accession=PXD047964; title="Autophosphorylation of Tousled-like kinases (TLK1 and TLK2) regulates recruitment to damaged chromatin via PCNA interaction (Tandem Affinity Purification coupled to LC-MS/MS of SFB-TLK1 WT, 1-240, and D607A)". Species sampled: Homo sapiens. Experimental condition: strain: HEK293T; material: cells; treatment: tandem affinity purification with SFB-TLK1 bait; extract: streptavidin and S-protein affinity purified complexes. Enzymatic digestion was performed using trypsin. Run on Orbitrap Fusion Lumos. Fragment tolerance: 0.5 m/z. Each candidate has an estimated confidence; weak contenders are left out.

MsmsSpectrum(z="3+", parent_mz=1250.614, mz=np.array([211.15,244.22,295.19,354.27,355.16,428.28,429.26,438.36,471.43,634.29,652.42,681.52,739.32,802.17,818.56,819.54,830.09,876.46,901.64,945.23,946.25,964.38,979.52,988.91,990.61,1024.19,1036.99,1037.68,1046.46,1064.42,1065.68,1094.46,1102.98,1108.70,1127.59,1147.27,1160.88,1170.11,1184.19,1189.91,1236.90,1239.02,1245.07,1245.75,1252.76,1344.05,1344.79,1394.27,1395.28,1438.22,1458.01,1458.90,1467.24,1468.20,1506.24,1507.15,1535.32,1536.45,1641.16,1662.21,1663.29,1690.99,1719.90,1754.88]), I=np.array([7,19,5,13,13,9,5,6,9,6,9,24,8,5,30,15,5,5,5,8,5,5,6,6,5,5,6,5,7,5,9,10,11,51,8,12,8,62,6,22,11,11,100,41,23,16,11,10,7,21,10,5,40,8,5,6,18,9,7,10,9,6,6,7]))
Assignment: SPQN[Deamidated]SHSHSTPSSSVRPNSPSPTALAFGDHPIVQPK - high
Mods: deamidation on N4; Intensity explained: 49%; Bonds covered: 12 of 35; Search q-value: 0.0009; Source protein: Serine/threonine-protein kinase tousled-like 1 (TLK1, Q9UKI8); Residues: 170-205; Taxon: Homo sapiens; Precursor neutral mass: 3748.820 Da
Labelled peaks:
244.22  y2+
295.19  b3-H2O+
354.27  y3-H2O+
428.28  b4+
471.43  y4+
634.29  b6-H2O+
652.42  b6+
681.52  y6+
739.32  b7+
818.56  y7+
819.54  y7+ isotope
876.46  b8+
945.23  b18++
990.61  y9+
1046.46  b10-H2O+
1064.42  b10+
1108.70  y32+++
1245.07  precursor-H2O+++
1344.05  y26++
1394.27  y27++
1438.22  y28++
1458.01  b29-H2O++
1506.24  y29++
1535.32  b30++
1662.21  y32++